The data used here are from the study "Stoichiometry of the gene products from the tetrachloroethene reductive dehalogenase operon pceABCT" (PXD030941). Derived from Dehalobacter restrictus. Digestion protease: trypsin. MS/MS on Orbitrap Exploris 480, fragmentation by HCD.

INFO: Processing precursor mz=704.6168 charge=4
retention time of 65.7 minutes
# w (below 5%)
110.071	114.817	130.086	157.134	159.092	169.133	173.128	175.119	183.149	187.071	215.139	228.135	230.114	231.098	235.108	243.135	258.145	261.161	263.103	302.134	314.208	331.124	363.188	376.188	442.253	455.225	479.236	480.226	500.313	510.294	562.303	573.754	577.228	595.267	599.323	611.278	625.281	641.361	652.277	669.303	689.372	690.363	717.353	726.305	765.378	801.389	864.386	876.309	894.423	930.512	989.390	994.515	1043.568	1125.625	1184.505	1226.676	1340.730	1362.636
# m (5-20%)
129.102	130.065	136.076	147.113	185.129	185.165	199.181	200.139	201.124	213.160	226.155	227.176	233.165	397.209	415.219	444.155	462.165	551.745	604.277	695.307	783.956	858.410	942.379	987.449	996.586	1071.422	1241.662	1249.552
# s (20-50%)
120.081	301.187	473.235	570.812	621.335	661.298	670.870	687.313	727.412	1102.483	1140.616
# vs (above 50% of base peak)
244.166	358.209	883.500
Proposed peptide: ILREEC(cam)GEDFLLVTPGIRPAWSEK - 99%
Modified residues: carbamidomethylation on C6; Molecular formula: C126H199N33O38S; Precursor mass error: +0.2 ppm; Intensity explained: 36%; Bond coverage: 15 of 23; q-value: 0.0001; Protein: Orotidine 5'-phosphate decarboxylase (pyrF, A0A857DK19); Observed mass: 2814.438 Da; Residues the ladder does not order: R3-E5, G16-R18, P19-W21, S22-E23
Explained peaks:
mz,ion
120.081,imm. F
129.102,y1-H2O
130.086,y1-NH3
147.113,y1
159.092,imm. W
199.181,a2
227.176,b2
258.145,y2-H2O
314.208,internal-LVT
363.188,y3
376.188,internal-DFL
551.745,b9++
562.303,y10-NH3++
570.812,y10++
621.335,y11++
625.281,b10++
641.361,b5
670.870,y12++
717.353,y6
727.412,y13++
783.956,y14++
801.389,b6
858.410,b7
987.449,b8
1043.568,y9
1102.483,b9
1140.616,y10
1241.662,y11
1249.552,b10
1340.730,y12
1362.636,b11